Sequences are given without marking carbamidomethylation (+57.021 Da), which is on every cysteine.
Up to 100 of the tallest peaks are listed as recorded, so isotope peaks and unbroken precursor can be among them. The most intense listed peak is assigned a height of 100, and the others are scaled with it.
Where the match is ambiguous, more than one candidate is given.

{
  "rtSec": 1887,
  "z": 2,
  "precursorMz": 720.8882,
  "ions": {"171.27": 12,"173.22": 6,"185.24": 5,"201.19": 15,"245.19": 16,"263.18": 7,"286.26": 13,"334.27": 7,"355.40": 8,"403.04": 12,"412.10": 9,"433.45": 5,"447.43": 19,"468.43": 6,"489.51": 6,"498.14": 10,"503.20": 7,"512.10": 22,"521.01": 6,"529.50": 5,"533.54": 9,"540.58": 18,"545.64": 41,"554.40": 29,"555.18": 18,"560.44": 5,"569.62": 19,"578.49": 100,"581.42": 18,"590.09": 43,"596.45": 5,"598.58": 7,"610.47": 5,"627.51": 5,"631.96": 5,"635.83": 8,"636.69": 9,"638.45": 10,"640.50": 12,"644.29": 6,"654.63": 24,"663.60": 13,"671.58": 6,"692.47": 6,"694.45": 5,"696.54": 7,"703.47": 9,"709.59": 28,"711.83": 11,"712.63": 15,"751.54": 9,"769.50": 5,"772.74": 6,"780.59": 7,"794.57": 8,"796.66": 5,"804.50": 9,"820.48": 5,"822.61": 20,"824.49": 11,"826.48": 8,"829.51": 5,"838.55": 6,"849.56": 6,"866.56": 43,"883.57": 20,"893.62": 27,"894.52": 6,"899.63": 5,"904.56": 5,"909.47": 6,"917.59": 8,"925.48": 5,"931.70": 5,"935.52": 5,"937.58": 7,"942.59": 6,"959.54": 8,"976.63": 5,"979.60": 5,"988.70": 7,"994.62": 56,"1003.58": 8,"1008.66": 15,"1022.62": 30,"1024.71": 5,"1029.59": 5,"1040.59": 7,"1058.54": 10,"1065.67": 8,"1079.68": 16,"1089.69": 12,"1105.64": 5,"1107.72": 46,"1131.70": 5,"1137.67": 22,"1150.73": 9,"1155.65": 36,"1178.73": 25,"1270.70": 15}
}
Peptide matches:
1) GLDPVRLDKLAED [confident]
PTMs: none
Monoisotopic mass: 1439.7620 Da
Precursor mass error: -0.1 ppm
Explained intensity: 48%
Cleavages seen: 12 of 12
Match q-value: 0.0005
Measured neutral mass: 1439.762 Da
Assigned peaks: 263.18 y2 | 334.27 y3 | 959.54 y8 | 1058.54 y9 | 1155.65 y10 | 578.49 y10(2+) | 1270.70 y11 | 635.83 y11(2+) | 692.47 y12(2+) | 171.27 b2 | 286.26 b3 | 638.45 b6 | 751.54 b7 | 866.56 b8 | 994.62 b9 | 1107.72 b10 | 554.40 b10(2+) | 1178.73 b11 | 590.09 b11(2+) | 654.63 b12(2+) | 245.19 y2-18 | 942.59 y8-17 | 1040.59 y9-18 | 1137.67 y10-18 | 849.56 b8-17 | 976.63 b9-18 | 1089.69 b10-18 | 610.47 a6 | 838.55 a8 | 1079.68 a10 | 1150.73 a11 | 711.83 precursor-18(2+)

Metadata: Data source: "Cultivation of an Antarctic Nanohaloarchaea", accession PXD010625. Sample conditions: run type: fraction series; organism: Candidatus Nanohaloarchaeum antarcticus with Halorubrum lacusprofundi (enrichment co-culture); material: cells (whole cell protein extract); extract: SDS-PAGE gel slice, in-gel trypsin digest; fraction: gel slice below 52 kDa. Protein cleavage by trypsin. The instrument was Orbitrap Fusion Lumos. MS2 resolution: low (0.5 m/z tolerance).